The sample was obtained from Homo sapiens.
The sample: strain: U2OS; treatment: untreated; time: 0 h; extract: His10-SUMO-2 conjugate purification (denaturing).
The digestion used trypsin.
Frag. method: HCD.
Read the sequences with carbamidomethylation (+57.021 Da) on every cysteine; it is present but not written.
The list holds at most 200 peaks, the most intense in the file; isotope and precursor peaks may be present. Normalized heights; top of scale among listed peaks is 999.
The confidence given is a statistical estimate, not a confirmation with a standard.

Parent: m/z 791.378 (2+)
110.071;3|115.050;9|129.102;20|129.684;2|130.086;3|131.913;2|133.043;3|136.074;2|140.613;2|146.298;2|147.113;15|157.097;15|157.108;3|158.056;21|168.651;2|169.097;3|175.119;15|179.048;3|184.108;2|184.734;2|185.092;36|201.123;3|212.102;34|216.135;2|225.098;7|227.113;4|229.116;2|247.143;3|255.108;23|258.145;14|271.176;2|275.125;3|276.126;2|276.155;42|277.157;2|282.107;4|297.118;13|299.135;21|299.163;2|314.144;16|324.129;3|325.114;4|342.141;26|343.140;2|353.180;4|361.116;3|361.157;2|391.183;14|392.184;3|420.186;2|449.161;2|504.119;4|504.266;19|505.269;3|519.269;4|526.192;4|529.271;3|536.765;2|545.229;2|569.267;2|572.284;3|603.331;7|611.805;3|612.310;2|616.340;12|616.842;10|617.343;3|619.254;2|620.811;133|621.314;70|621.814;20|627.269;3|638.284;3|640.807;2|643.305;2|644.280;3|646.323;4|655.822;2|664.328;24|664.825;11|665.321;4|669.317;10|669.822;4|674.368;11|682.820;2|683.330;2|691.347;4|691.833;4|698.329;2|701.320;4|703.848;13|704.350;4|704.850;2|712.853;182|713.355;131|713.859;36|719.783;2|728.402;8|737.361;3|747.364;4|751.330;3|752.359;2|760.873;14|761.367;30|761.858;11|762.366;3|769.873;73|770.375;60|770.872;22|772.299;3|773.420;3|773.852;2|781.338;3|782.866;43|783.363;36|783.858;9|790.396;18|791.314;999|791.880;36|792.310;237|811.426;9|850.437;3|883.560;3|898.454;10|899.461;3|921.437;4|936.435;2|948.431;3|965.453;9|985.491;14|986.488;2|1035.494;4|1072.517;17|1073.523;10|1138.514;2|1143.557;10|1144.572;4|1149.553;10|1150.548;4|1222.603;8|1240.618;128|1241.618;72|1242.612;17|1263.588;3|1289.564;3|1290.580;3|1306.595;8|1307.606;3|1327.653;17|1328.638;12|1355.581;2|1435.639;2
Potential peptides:
1) [Carbamyl]-NPSPASSSHAVLDEK, probability 0.99
Share of listed intensity explained: 43%; Cleavages seen: 14 of 14; Protein: Zinc finger and BTB domain-containing protein 21 (ZBTB21, Q9ULJ3)
What each peak is:
mz,ion
110.071,imm. H
129.102,y1-18
130.086,y1-17
147.113,y1
157.097,PS-28 internal
158.056,b1
169.097,PA internal
185.092,PS internal
201.123,LD-28 internal
225.098,SH internal
227.113,a2
229.116,LD internal
255.108,b2
258.145,y2-18
276.155,y2
277.157,y2+i
314.144,a3
324.129,b3-18
325.114,b3-17
342.141,b3
353.180,PSPA internal
391.183,y3
392.184,y3+i
504.266,y4
505.269,y4+i
536.765,y10^2
572.284,y11^2
603.331,y5
611.805,y12-18^2
612.310,y12-18^2+i
620.811,y12^2
621.314,y12^2+i
621.814,y12^2+2i
655.822,y13-17^2
664.328,y13^2
664.825,y13^2+i
665.321,y13^2+2i
674.368,y6
703.848,y14-18^2
704.350,y14-18^2+i
704.850,y14-18^2+2i
712.853,y14^2
713.355,y14^2+i
713.859,y14^2+2i
782.866,prec-17^2
783.363,prec-17^2+i
783.858,prec-17^2+2i
811.426,y7
898.454,y8
899.461,y8+i
985.491,y9
986.488,y9+i
1072.517,y10
1073.523,y10+i
1143.557,y11
1222.603,y12-18
1240.618,y12
1241.618,y12+i
1242.612,y12+2i
1289.564,b13-17
1306.595,b13
1307.606,b13+i
1327.653,y13
1435.639,b14